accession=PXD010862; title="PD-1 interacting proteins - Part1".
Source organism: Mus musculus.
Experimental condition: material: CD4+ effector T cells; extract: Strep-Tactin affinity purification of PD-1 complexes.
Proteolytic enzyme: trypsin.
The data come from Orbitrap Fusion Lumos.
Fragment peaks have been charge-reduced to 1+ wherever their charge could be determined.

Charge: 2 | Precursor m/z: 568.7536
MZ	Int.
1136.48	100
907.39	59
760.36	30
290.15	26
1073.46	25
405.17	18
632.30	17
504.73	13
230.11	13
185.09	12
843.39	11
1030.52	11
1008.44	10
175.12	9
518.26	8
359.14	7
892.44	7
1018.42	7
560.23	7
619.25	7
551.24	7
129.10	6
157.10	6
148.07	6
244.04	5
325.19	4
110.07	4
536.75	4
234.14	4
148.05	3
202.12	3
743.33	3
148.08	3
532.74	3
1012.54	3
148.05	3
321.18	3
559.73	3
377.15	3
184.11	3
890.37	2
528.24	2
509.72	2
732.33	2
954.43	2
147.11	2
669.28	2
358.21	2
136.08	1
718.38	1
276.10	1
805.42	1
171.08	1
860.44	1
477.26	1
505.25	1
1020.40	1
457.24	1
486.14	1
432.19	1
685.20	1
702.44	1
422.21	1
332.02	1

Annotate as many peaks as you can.
175.12 is y1 +R, 290.15 is y2 +D, 632.30 is y5 +DLN, 760.36 is y6 +Q, 907.39 is y7 +M[Oxidation], 1008.44 is y8 +T, 504.73 is y8^2+, 230.11 is b2 +QT, 377.15 is b3 +M[Oxidation], 743.33 is y6-NH3, 843.39 is y7-CH4SO, 890.37 is y7-NH3, 359.14 is b3-H2O, 202.12 is a2, 536.75 is parent-CH4SO^2+

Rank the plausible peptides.
QTM[Oxidation]QDLNDR (confident, 99%)

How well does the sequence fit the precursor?
The computed m/z is 568.7537; the error is therefore -0.1 ppm.

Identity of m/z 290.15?
The m/z 290.15 peak is y2, meaning the last 2 residues (DR), charge 1+.

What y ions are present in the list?
y1, y2, y5, y6, y7 and y8.